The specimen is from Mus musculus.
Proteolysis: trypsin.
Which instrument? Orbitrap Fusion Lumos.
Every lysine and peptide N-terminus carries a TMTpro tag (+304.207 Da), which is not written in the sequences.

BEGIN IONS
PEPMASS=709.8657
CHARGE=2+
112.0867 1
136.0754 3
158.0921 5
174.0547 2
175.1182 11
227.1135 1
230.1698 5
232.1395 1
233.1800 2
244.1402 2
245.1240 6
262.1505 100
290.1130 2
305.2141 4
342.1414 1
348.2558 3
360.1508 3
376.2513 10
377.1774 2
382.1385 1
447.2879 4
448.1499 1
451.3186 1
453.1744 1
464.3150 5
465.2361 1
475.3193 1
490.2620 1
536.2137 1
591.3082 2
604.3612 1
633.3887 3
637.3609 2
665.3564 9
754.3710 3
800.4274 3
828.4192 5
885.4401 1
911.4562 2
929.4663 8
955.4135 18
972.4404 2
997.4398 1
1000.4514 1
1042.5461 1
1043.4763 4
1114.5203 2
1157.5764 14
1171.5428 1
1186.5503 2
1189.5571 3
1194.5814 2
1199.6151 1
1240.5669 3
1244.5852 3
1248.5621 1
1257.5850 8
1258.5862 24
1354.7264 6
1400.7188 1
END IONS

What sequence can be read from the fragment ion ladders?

The precursor at m/z 709.8657 with charge 2+ has a neutral mass of 1417.717 Da.

Start at 19.018 (water plus a proton) and follow the y series from the C-terminus:
y1 175.1182: +156.1004 = R
y2 262.1505: +87.0323 = S
y3 377.1774: +115.0269 = D
y4 490.2620: +113.0846 = L/I
y5 591.3082: +101.0462 = T
y6 754.3710: +163.0628 = Y
y 972.4404: +218.0694 = perhaps A + M(+15.99), or M + S (order unknown)
y 1043.4763: +71.0359 = A
Last y ion to whole peptide (MH+): 375.25 = A with the terminal +304.21

b ladder (N-terminus first), start = proton (1.007):
b1 376.2513: +375.2440 = A with the terminal +304.21
b2 447.2879: +71.0366 = A
b 665.3564: +218.0685 = perhaps A + M(+15.99), or M + S (order unknown)
b 828.4192: +163.0628 = Y
b 929.4663: +101.0471 = T
b 1042.5461: +113.0798 = L/I
b 1157.5764: +115.0303 = D
From the last b ion to the whole peptide (MH+ - H2O): 243.14 = perhaps R + S (order unknown)

Result: AA(218.0685 Da)YTLDSR, incomplete where a mass is shown. Each L may be isoleucine.

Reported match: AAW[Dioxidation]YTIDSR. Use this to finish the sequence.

- W[Dioxidation]: calculated 218.069, observed 218.0685
Whole peptide: calculated 1417.716 Da, measured 1417.717.

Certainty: good
Assignments:
262.1505  y2
955.4135  y7-NH3
1157.5764  b7
175.1182  y1
376.2513  b1
665.3564  b3
929.4663  b5
245.1240  y2-NH3
828.4192  b4
158.0921  y1-NH3
305.2141  intact tag
447.2879  b2
1043.4763  y8
348.2558  a1
800.4274  a4
360.1508  y3-NH3
754.3710  y6
136.0754  imm Y
377.1774  y3
911.4562  b5-H2O
637.3609  a3
244.1402  y2-H2O
591.3082  y5
972.4404  y7
290.1130  internal AW[Dioxidation]
112.0867  imm R-NH3
490.2620  y4
382.1385  internal W[Dioxidation]Y
1042.5461  b6
453.1744  internal AW[Dioxidation]Y